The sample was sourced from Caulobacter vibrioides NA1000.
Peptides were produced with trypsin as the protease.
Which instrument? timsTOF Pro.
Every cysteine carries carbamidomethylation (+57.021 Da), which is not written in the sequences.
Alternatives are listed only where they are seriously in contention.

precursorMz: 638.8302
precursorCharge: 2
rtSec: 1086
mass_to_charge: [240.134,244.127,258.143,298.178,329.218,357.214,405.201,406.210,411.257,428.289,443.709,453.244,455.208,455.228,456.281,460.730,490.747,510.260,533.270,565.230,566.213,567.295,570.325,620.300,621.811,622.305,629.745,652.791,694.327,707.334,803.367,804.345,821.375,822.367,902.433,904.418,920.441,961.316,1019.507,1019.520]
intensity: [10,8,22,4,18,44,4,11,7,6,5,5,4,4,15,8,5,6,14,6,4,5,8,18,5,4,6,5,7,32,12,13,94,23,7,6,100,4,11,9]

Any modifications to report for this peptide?
No, nothing to report.

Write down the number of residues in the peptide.
A total of 14 residues.

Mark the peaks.
y6 533.27, y7 +S 620.30, y8 +S 707.33, y9 +N 821.38, y10 +V 920.44, y10(2+) 460.73, y11 +V 1019.51, y11(2+) 510.26, b3 +GSL 258.14, b4 +V 357.21, b5 +V 456.28, b6 +N 570.33, y9-H2O 803.37, y9-NH3 804.35, y10-H2O 902.43, b3-H2O 240.13, a4 329.22, a5 428.29

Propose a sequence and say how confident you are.
GSLVVNSSQGGGSK (confident, 99%)

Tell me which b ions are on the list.
b3, b4, b5 and b6.

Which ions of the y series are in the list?
y6, y7, y8, y9, y10 and y11.